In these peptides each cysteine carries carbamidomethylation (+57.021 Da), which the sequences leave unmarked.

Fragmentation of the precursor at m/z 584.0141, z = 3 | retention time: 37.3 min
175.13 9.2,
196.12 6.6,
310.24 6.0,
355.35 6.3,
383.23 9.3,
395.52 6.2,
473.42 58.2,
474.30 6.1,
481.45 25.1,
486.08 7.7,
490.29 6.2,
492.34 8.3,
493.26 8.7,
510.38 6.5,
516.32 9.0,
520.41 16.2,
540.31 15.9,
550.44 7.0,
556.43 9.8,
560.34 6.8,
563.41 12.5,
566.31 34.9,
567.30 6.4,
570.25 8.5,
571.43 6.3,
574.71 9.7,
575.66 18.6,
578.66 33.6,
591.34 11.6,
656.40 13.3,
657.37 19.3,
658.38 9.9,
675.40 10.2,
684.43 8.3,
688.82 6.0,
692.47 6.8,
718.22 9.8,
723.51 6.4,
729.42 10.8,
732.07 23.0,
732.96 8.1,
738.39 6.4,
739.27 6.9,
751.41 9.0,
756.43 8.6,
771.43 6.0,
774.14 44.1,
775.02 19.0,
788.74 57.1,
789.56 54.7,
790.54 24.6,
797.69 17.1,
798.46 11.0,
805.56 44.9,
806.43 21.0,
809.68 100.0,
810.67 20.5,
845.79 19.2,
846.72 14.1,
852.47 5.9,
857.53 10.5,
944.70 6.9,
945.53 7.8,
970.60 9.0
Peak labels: [(175.13, "y_1"), (355.35, "a_3"), (383.23, "b_3 or y_3-H2O"), (395.52, "y_6++"), (473.42, "y_7++"), (481.45, "b_8++"), (520.41, "b_4"), (550.44, "y_9-H2O++"), (684.43, "y_11++"), (692.47, "y_5"), (732.07, "b_12++ or y_12-H2O++"), (771.43, "y_6-H2O"), (788.74, "b_13++"), (797.69, "y_13++"), (805.56, "b_7"), (806.43, "b_7 iso1"), (944.70, "b_8-NH3"), (945.53, "y_7")]
Top candidate: RLIHLGDRPYQLLR
Posterior probability: 99%
Mods: none
Molecular formula: C79H132N26O19
Calculated mass: 1749.0162 Da
Error: +2.4 ppm
Bond coverage: 7 of 13
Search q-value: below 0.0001
Precursor neutral mass: 1749.020 Da
Order not fixed by the main ion series: L5-D7, Y10-L13

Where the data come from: The material is from Cutibacterium granulosum DSM 20700. Proteins were digested with trypsin. Instrument = Orbitrap Fusion Lumos; fragmentation = CID. MS2 resolution: low (0.5 m/z tolerance).